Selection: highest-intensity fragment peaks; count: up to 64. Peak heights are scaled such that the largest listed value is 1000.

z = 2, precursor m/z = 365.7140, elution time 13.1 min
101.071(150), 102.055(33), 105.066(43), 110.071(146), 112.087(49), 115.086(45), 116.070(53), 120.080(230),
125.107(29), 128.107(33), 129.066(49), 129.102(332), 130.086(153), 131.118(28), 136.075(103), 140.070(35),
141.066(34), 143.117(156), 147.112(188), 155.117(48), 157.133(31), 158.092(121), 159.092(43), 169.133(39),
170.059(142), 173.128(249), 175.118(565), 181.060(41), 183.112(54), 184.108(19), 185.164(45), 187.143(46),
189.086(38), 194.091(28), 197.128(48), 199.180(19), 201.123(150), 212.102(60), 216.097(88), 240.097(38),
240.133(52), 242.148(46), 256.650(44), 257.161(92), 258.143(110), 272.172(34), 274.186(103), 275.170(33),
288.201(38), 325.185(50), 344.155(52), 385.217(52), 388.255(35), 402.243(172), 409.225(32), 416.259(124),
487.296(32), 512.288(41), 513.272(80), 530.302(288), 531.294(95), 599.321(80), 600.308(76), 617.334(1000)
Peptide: LSNGLAR - 70%
Neutral mass: 729.413 Da
Annotation:
imm(R-NH3): 112.087
y1-NH3: 158.092
a2: 173.128
y1: 175.118
b2-H2O: 183.112
b2: 201.123
internal GLA: 242.148
y4: 416.259
y5-NH3: 513.272
y5: 530.302
y6-H2O: 599.321
y6-NH3: 600.308
y6: 617.334

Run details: Source species: Mus musculus. enzyme=trypsin. The fragmentation method was HCD, and the measurements were made on Q Exactive HF.